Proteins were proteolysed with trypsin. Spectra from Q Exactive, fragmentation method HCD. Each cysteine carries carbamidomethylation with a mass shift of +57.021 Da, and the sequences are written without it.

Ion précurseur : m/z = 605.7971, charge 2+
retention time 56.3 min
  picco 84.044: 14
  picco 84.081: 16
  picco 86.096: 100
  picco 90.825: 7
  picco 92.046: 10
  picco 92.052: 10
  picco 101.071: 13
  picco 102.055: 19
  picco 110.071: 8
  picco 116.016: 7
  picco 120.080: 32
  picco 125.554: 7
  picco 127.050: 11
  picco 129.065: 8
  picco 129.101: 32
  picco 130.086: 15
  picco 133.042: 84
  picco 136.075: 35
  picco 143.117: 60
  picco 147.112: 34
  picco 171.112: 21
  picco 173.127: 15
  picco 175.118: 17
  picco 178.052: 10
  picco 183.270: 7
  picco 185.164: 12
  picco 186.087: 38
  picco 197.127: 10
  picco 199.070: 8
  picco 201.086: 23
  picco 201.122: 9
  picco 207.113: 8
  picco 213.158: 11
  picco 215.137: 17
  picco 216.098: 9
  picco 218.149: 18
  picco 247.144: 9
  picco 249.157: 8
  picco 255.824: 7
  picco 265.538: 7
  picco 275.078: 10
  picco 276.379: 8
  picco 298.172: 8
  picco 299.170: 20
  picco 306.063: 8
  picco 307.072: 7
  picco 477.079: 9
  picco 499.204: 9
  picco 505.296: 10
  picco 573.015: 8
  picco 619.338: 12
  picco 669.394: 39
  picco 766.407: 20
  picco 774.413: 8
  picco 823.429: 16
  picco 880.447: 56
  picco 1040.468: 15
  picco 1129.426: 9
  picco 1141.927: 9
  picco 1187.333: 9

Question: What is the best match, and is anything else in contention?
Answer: GLCGGFNSSIAK (99%)

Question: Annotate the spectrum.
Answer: 84.08 [imm. K-NH3]; 86.10 [imm. L/I]; 120.08 [imm. F]; 129.10 [y1-H2O]; 130.09 [y1-NH3]; 133.04 [imm. C(cam)]; 143.12 [a2]; 147.11 [y1]; 171.11 [b2]; 201.12 [y2-NH3]; 218.15 [y2]; 275.08 [int CGG]; 505.30 [y5]; 619.34 [y6]; 766.41 [y7]; 823.43 [y8]; 880.45 [y9]; 1040.47 [y10]